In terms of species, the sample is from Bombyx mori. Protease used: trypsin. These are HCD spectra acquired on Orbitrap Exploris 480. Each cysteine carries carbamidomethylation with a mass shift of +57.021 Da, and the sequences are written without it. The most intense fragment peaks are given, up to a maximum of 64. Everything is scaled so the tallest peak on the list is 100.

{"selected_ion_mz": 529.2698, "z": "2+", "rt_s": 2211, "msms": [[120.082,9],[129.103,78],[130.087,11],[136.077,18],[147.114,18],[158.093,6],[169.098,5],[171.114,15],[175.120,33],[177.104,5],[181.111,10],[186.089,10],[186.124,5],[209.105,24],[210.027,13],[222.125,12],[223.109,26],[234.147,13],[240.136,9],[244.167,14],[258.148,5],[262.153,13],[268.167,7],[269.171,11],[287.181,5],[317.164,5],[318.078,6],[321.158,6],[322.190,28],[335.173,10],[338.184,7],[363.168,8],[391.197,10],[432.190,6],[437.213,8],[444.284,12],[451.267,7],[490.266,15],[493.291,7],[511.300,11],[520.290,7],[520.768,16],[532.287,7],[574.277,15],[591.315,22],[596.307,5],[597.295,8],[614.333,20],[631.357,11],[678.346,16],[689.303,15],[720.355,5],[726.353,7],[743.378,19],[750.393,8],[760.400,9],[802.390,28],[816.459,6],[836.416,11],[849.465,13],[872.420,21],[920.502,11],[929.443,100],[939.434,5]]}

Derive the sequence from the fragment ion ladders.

Precursor m/z 529.2698, charge 2+, neutral mass 1056.525 Da.

The y ions, taken from the C-terminus, build up from water plus a proton (19.018):
y1 175.120: +156.102 = R
y2 338.184: +163.064 = Y
y3 451.267: +113.083 = L/I
y4 614.333: +163.066 = Y
y5 743.378: +129.045 = E
y6 872.420: +129.042 = E
y7 929.443: +57.023 = G
Going from the last y ion to the whole peptide (MH+): 128.09 = K

b ladder (N-terminus first), start = proton (1.007):
b2 186.124: +185.117 = a gap that fits G + K (order open)
b ion 720.355: +534.231 = an open gap
What is left from the last b ion to MH+ less water: 319.17 = a gap that fits R + Y (order open)

Answer: the peptide is KGEEYIYR, with calculated mass 1056.524 Da. The mass differences alone cannot distinguish L from I.

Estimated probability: 0.99
Fragment annotation: 929.443 (y7); 175.120 (y1); 872.420 (y6); 614.333 (y4); 743.378 (y5); 136.077 (Imm-Y); 726.353 (y5-NH3); 451.267 (y3); 338.184 (y2); 321.158 (y2-NH3); 158.093 (y1-NH3); 169.098 (b2-NH3); 720.355 (b6); 186.124 (b2)